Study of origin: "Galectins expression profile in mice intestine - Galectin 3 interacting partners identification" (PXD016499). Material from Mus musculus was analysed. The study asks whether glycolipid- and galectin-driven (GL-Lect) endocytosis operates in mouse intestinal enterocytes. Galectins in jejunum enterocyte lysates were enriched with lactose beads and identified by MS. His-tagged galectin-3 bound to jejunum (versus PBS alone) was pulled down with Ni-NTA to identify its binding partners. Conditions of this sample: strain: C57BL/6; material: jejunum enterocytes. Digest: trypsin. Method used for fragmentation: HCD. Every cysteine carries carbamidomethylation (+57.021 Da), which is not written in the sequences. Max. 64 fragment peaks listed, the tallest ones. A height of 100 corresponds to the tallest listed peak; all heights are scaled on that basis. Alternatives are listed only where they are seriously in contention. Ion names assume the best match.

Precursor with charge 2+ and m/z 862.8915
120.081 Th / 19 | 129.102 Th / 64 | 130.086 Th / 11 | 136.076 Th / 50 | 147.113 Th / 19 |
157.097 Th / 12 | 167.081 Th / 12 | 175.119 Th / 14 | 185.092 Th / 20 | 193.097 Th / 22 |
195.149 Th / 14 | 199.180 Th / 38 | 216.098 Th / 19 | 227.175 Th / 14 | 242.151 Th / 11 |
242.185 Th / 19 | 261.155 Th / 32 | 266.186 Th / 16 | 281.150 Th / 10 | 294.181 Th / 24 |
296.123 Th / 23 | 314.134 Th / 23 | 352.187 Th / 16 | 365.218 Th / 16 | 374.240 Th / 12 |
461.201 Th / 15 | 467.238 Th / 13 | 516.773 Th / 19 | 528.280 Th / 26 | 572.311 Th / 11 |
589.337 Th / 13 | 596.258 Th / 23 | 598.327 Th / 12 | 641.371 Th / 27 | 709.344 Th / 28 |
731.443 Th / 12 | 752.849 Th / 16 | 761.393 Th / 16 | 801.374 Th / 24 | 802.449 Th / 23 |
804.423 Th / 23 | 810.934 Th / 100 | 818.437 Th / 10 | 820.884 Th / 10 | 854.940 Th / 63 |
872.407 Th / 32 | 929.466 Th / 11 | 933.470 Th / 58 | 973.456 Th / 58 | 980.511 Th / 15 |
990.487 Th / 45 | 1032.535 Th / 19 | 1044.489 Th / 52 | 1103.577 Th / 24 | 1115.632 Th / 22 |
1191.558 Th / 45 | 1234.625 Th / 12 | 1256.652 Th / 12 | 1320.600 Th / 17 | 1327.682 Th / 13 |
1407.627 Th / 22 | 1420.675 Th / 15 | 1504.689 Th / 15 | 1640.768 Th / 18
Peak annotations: 175.119 (y1), 596.258 (y4), 709.344 (y5), 872.407 (y6), 973.456 (y7), 1044.489 (y8), 1191.558 (y9), 1320.600 (y10), 1407.627 (y11), 1504.689 (y12), 752.849 (y12++), 193.097 (a2), 296.123 (internal-PSE-H2O), 314.134 (internal-PSE), 461.201 (internal-PSEF), 120.081 (immonium F), 136.076 (immonium Y)
Top hit: GYPSEFATYLNFCR - very high
Modified residues: only the fixed ones | Chemical formula: C79H109N19O23S | Calculated monoisotopic mass: 1723.7664 Da | Explained intensity: 31% | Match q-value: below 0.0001 | Protein match: Casein kinase I isoform delta (Csnk1d, Q9DC28) | Protein positions: 243-256 | Residues whose order the peaks leave open: G1-Y2, N11-C13